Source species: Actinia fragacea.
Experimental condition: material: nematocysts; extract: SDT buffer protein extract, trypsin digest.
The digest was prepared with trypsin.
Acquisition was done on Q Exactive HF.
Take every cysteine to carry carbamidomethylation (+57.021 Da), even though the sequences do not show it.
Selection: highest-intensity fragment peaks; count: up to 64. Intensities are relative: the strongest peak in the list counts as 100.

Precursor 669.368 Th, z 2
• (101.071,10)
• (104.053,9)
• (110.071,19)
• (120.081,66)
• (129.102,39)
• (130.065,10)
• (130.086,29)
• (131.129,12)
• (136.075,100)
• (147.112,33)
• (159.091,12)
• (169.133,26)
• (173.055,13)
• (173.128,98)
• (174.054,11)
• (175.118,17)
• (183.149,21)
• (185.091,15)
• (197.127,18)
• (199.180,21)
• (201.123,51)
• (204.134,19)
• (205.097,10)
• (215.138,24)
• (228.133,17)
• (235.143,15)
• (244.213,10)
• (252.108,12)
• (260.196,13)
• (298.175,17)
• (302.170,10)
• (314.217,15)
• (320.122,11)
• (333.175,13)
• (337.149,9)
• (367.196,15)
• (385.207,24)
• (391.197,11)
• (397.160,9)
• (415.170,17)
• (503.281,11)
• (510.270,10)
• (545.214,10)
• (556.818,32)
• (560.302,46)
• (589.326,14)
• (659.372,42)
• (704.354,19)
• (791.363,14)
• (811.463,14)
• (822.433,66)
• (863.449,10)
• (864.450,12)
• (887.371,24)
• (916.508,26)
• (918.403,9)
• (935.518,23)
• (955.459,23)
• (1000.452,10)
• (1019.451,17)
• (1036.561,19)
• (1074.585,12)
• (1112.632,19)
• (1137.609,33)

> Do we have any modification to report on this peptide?
None.

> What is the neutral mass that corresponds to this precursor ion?
By the relation M = (m/z − 1.00728) × 2, M is 1336.721 Da.

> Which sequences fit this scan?
SITTLYVGGLEGK
Confidence: 0.99

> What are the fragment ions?
immonium Y: 136.075
a2: 173.128
y8: 822.433
b2: 201.123
y6: 560.302
y7: 659.372
y1-H2O: 129.102
y1: 147.112
y11: 1137.609
y1-NH3: 130.086
IT internal: 215.138
b4-H2O: 385.207
y9: 935.518
y2: 204.134
y10: 1036.561
IT-H2O internal: 197.127
GGL internal: 228.133
y3: 333.175
y5: 503.281
b3: 302.170
y10-NH3++: 510.270

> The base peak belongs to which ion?
At m/z 136.075: immonium Y, corresponding to the immonium ion of tyrosine.